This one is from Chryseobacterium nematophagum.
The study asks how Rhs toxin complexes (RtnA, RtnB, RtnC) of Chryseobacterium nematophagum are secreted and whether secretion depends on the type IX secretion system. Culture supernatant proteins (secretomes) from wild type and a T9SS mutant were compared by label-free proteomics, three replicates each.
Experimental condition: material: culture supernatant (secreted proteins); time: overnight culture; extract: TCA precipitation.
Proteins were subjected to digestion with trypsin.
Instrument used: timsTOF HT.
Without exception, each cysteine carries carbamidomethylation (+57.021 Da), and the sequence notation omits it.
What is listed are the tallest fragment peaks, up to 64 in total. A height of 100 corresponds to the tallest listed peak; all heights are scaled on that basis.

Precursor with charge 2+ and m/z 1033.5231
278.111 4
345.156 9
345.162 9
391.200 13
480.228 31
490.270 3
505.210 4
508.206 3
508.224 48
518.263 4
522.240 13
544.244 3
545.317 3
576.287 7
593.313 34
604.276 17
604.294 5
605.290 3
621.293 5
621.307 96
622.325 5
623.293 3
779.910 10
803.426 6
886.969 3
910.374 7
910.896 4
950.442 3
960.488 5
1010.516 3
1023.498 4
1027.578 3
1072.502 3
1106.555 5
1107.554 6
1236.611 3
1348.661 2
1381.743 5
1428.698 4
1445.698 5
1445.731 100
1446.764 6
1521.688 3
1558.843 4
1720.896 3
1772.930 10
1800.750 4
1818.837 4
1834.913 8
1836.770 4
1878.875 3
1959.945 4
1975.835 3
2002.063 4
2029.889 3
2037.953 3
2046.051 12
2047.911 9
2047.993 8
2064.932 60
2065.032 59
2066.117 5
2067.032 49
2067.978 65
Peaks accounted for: -
Assignment: not identified
Measured neutral mass: 2065.032 Da